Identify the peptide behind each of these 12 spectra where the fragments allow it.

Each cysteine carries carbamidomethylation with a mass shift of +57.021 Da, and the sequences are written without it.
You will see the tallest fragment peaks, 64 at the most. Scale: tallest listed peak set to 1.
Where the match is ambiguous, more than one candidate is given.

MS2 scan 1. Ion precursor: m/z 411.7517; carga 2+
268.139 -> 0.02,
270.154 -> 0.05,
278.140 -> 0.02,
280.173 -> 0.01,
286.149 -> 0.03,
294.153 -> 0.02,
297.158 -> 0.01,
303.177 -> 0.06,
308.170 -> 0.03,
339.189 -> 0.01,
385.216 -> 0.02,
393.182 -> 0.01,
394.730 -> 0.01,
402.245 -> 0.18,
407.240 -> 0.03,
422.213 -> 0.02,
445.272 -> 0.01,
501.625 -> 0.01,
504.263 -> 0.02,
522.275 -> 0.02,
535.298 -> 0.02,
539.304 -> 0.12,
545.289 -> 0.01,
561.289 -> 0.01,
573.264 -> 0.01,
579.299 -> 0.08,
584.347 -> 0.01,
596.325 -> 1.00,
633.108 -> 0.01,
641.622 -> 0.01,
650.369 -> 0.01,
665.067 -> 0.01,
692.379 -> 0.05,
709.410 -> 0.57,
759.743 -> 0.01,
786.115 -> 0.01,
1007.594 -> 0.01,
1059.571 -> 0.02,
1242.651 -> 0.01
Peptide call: ILGHVQR
Confidence in the match: very strong
Calculated mass: 821.4872 Da
Matched intensity: 88%
Protein: ATP-dependent 6-phosphofructokinase, platelet type (Pfkp, Q9WUA3)
Measured neutral mass: 821.489 Da
Ion assignments:
y4++	270.154
y2-NH3	286.149
internal GHV	294.153
y2	303.177
internal LGH	308.170
y3-NH3	385.216
y3	402.245
internal LGHV	407.240
internal GHVQ	422.213
y4-NH3	522.275
y4	539.304
y5-NH3	579.299
y5	596.325
y6-NH3	692.379
y6	709.410

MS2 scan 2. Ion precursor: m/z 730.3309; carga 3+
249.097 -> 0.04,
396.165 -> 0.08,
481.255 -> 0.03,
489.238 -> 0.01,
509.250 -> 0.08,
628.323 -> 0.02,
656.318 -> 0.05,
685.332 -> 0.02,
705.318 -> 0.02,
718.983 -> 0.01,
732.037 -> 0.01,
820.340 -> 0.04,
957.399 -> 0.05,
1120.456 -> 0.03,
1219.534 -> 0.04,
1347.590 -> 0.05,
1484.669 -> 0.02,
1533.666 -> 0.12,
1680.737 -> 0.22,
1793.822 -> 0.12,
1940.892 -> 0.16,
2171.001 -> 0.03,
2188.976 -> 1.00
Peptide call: [Glu->pyro-Glu]-EHFIFWQVYHDSEEGQR
Confidence in the match: moderate
Measured neutral mass: 2187.971 Da
Ion assignments:
b2	249.097
b3	396.165
a4	481.255
y4	489.238
b4	509.250
a5	628.323
b5	656.318
b10++	685.332
y6	705.318
y7	820.340
y8	957.399
y9	1120.456
y10	1219.534
y11	1347.590
b11	1484.669
y12	1533.666
y13	1680.737
y14	1793.822
y15	1940.892
precursor	2188.976

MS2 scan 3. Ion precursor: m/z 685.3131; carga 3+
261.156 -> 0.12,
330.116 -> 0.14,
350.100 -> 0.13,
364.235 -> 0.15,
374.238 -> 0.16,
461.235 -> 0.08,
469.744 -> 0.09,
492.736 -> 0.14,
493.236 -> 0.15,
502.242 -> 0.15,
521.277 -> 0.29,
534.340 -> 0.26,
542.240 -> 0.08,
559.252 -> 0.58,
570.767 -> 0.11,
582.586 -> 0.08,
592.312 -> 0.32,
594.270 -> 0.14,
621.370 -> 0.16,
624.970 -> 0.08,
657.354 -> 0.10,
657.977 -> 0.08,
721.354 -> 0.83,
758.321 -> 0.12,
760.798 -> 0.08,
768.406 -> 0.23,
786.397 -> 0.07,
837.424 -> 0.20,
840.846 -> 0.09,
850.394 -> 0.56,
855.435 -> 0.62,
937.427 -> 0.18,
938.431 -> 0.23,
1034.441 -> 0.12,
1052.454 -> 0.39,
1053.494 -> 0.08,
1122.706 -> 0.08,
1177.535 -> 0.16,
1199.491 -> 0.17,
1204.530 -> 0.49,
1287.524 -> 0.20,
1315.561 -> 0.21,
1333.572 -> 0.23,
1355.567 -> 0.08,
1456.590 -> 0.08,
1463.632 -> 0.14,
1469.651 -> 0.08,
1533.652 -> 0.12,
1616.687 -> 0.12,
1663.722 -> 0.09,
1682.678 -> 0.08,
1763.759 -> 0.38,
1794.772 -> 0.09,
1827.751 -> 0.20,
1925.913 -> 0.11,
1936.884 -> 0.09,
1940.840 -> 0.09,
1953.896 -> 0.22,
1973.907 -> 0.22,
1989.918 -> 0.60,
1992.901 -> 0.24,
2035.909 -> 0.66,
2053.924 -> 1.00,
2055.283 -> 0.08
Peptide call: LIHGLSM[Dioxidation]SMDSEEAM[Oxidation]INK
Confidence in the match: weak
Also possible: LIHGLSMSM[Dioxidation]DSEEAM[Oxidation]INK (very weak)
Protein: Cullin-2 (Cul2, Q9D4H8)
Measured neutral mass: 2052.917 Da
Ion assignments, taking the likeliest candidate:
y2	261.156
b3	364.235
y3	374.238
b9-H2O++	492.736
b9-H2O++ iso1	493.236
y4	521.277
b5	534.340
b10++	559.252
y5	592.312
b6	621.370
y6-CH4SO	657.354
y6	721.354
b14-H2O++	758.321
y13++	760.798
y7-CH4SO	786.397
b15++	840.846
y7	850.394
y8	937.427
y9-H2O	1034.441
y9	1052.454
b11	1204.530
b12-H2O	1315.561
b12	1333.572
y13-CH4SO	1456.590
b14	1533.652
b15-CH4SO	1616.687
y16-CH4SO	1763.759
y16	1827.751
y17	1940.840
precursor	2053.924

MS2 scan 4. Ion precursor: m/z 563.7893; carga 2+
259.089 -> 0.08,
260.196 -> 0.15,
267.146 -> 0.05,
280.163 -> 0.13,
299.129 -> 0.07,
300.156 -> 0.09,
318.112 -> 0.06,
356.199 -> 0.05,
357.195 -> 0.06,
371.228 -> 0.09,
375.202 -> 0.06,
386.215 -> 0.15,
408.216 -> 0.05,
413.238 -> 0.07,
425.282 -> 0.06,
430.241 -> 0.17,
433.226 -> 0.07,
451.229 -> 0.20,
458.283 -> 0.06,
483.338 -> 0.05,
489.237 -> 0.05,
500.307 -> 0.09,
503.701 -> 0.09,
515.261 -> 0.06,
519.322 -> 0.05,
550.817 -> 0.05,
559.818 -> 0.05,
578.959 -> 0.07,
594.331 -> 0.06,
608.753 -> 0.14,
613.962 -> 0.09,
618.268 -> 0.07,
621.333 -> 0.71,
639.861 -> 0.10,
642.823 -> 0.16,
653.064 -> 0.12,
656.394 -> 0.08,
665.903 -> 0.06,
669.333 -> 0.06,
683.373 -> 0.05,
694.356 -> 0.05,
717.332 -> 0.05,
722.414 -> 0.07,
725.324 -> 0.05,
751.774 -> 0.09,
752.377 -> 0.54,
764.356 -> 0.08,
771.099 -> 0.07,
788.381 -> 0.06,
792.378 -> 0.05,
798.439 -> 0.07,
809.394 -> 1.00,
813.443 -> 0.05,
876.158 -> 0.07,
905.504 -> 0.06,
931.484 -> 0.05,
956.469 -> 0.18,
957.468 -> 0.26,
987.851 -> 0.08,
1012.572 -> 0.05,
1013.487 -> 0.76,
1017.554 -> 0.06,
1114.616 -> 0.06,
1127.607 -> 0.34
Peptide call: LGFGMGIEFR
Confidence in the match: very strong
Calculated mass: 1125.5641 Da
Matched intensity: 45%
Measured neutral mass: 1125.564 Da
Ion assignments:
internal GIE	300.156
b4-H2O	357.195
b4	375.202
y3	451.229
y5	621.333
y6	752.377
y7-NH3	792.378
y7	809.394
y8	956.469
y9	1013.487

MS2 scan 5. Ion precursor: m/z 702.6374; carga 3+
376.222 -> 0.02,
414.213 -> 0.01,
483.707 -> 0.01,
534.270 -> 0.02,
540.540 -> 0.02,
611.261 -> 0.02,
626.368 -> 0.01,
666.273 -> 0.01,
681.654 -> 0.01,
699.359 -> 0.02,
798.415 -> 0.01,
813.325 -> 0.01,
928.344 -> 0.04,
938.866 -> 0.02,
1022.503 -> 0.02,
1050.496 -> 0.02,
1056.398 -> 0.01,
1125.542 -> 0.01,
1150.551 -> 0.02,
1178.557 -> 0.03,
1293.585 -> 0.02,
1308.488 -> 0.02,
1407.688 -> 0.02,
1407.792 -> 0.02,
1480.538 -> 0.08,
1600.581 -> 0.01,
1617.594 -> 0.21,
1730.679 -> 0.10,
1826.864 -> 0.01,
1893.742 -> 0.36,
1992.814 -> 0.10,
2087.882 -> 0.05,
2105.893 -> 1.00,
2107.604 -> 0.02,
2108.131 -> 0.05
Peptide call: LVYLHGDDHQDSDEFCR
Confidence in the match: very strong
Calculated mass: 2104.8909 Da
Matched intensity: 88%
Protein: FAS-associated factor 2 (Faf2, Q3TDN2)
Measured neutral mass: 2104.890 Da
Ion assignments:
b3	376.222
internal YLH	414.213
y4	611.261
b5	626.368
b7	798.415
y6	813.325
y7	928.344
y15-NH3++	938.866
a9	1022.503
b9	1050.496
y8	1056.398
b10	1178.557
b11	1293.585
y10	1308.488
y12	1480.538
y13-NH3	1600.581
y13	1617.594
y14	1730.679
y15	1893.742
y16	1992.814
precursor	2105.893

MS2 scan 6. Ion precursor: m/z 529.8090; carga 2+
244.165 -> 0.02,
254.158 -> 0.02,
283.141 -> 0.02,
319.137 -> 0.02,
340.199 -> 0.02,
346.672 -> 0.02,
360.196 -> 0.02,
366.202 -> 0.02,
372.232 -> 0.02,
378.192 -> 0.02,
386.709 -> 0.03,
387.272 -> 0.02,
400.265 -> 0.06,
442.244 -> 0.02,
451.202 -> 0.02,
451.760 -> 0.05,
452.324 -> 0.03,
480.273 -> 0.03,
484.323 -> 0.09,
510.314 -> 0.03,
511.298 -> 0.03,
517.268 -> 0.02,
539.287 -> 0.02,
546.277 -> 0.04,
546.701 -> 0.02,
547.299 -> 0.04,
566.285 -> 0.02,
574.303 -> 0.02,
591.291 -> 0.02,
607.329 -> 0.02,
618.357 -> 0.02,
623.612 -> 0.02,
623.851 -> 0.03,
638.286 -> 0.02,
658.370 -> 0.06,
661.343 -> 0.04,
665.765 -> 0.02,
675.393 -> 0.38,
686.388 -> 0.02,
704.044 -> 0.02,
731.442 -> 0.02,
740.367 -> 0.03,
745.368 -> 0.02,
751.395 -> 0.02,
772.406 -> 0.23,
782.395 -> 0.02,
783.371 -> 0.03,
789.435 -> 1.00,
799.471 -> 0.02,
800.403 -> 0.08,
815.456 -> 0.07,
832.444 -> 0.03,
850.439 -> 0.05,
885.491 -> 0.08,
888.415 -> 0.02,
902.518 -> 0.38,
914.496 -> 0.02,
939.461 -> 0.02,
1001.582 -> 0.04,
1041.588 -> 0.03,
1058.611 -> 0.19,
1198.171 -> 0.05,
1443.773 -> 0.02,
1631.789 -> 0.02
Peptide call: GVINFQRPK
Confidence in the match: very strong
Calculated mass: 1057.6033 Da
Matched intensity: 68%
Protein: 26S proteasome non-ATPase regulatory subunit 12 (Psmd12, Q9D8W5)
Measured neutral mass: 1057.603 Da
Ion assignments:
y2	244.165
internal RP	254.158
y6-NH3++	386.709
y3	400.265
y7++	451.760
y4-H2O	510.314
y4-NH3	511.298
internal NFQR	546.277
y5-NH3	658.370
y5	675.393
y6-NH3	772.406
y6	789.435
b7	815.456
y7-NH3	885.491
y7	902.518
y8	1001.582
precursor	1058.611

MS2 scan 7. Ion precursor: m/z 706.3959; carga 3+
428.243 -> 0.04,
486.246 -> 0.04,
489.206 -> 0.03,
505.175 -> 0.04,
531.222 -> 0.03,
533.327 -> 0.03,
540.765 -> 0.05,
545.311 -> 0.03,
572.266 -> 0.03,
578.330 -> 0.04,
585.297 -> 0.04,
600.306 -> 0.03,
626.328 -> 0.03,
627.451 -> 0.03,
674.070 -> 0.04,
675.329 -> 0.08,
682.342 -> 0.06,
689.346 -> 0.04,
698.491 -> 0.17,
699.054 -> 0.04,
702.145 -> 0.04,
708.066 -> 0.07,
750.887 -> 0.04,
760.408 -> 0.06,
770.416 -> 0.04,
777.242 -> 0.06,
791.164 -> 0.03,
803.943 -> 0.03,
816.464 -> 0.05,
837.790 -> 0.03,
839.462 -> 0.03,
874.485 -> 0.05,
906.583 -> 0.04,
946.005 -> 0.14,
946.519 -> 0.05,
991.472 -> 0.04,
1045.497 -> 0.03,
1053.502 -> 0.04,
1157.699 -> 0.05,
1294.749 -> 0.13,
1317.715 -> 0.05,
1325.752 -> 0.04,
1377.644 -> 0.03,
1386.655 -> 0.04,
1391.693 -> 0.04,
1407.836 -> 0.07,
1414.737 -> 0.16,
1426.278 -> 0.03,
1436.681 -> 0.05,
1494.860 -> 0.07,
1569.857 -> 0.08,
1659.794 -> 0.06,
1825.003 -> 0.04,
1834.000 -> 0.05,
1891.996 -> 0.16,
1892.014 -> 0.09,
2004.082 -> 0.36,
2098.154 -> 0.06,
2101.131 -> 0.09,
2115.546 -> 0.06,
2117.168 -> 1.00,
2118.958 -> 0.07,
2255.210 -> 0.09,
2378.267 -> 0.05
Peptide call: LLGSDHSLHHNHAALILIR
Confidence in the match: very strong
Calculated mass: 2116.1654 Da
Matched intensity: 45%
Protein: FAST kinase domain-containing protein 4 (Tbrg4, Q91YM4)
Measured neutral mass: 2116.166 Da
Ion assignments:
b5	486.246
y5	627.451
y6	698.491
y14++	816.464
y8	906.583
y17++	946.005
y10	1157.699
y11	1294.749
y12	1407.836
y13	1494.860
y16	1834.000
y18	2004.082
precursor	2117.168

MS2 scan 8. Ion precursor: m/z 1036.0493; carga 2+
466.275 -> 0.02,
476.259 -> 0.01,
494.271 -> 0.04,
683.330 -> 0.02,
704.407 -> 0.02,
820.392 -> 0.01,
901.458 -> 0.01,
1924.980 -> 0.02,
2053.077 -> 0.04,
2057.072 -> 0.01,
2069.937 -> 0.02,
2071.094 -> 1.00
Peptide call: IGVSHPLSISIFHYGTSQK
Confidence in the match: strong
Calculated mass: 2070.0898 Da
Matched intensity: 94%
Protein: S-adenosylmethionine synthase isoform type-2 (Mat2a, Q3THS6)
Measured neutral mass: 2070.084 Da
Ion assignments:
a5	466.275
b5-H2O	476.259
b5	494.271
y6	683.330
b7	704.407
y7	820.392
y16++	901.458
b18	1924.980
precursor	2071.094

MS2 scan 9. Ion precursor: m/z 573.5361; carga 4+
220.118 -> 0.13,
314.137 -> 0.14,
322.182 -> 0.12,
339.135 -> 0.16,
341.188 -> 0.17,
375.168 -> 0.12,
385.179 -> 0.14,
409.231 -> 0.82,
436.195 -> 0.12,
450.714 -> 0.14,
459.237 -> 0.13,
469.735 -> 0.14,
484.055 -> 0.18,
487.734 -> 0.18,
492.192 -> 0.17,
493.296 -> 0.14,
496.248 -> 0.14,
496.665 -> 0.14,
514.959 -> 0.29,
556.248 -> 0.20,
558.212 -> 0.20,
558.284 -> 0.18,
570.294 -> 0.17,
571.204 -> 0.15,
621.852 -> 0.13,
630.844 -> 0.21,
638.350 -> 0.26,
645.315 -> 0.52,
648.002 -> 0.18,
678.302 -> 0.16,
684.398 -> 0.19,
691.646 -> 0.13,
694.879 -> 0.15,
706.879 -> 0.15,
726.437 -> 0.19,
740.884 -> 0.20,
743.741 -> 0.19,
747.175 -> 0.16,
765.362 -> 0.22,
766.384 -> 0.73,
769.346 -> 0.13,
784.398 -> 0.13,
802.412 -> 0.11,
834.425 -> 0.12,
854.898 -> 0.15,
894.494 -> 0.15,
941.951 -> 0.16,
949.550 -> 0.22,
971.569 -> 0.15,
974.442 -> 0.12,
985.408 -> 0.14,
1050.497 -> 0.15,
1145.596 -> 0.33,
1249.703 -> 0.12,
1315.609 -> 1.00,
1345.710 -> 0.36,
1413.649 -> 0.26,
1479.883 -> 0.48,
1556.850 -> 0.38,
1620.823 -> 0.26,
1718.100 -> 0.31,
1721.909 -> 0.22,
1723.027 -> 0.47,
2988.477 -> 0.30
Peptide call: not identified
Measured neutral mass: 2290.115 Da

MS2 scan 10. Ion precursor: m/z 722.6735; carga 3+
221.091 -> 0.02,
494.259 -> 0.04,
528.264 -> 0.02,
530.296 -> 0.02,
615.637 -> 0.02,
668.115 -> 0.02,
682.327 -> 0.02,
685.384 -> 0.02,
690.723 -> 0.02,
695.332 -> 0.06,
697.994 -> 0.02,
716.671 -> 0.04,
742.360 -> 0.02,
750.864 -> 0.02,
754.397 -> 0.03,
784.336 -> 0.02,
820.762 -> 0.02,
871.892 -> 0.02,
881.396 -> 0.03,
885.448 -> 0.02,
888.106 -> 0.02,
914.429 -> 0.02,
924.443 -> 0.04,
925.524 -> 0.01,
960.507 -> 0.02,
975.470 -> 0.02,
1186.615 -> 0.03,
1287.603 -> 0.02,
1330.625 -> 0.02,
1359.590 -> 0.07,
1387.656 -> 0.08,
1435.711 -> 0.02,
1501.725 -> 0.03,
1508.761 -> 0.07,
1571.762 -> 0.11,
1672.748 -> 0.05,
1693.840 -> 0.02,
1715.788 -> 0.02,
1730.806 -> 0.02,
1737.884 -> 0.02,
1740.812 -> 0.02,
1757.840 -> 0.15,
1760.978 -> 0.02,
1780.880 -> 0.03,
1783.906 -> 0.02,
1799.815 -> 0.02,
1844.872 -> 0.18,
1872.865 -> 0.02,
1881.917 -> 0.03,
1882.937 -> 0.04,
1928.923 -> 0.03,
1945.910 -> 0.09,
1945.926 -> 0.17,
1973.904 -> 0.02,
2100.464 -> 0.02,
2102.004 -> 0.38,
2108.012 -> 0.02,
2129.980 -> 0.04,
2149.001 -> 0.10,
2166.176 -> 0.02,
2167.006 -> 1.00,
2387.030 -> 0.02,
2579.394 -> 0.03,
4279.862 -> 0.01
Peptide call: GYTSWAIGLSVADLAESIM[Oxidation]K with a calcium ion in place of two protons (+37.947 Da); the site is not settled
Confidence in the match: strong
Protein: L-lactate dehydrogenase A chain (Ldha, P06151)
Measured neutral mass: 2164.999 Da
Ion assignments:
b2	221.091
y4	494.259
precursor-H2O+++	716.671
y14-NH3++	742.360
y14++	750.864
y17-NH3++	914.429
y12	1330.625
b13	1359.590
y13	1387.656
y15	1571.762
b16	1672.748
y16-CH4SO	1693.840
y16-NH3	1740.812
y16	1757.840
y17-CH4SO	1780.880
y17	1844.872
b18	1872.865
y18-CH4SO	1881.917
y18-CH4SO iso1	1882.937
y18-NH3	1928.923
y18	1945.926

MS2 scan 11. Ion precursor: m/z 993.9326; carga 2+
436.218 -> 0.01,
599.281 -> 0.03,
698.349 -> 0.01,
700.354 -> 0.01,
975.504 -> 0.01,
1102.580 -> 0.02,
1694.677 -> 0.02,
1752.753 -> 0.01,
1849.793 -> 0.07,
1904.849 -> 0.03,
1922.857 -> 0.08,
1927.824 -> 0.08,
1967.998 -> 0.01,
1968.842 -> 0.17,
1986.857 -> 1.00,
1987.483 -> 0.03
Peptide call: HPESYHSFM[Oxidation]WNNFFK
Confidence in the match: weak
Measured neutral mass: 1985.851 Da
Ion assignments:
y13	1752.753
y14	1849.793
precursor	1986.857

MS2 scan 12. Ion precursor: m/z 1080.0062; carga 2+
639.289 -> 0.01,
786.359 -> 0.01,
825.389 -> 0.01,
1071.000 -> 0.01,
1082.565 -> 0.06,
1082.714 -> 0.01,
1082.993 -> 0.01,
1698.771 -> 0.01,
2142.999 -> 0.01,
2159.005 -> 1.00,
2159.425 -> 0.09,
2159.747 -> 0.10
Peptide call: VFVDMGHSAYQVSVCAFNK
Confidence in the match: weak
Measured neutral mass: 2157.998 Da
Ion assignments:
y5	639.289
b7	786.359
y7	825.389
precursor-H2O++	1071.000
y15	1698.771
precursor	2159.005

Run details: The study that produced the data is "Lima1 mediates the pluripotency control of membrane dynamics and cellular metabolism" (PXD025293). The sample was taken from Mus musculus. Proximity-biotinylated lysates (1 mg) digested with LysC/trypsin; biotinylated peptides enriched with anti-biotin antibody beads; C18 Stage tips; nanoElute C18 90 min gradient; timsTOF Pro positive mode PASEF. Digestion was done with trypsin. MS instrument: timsTOF Pro. Fragment m/z values are singly charged equivalents where a charge could be assigned, and as recorded otherwise.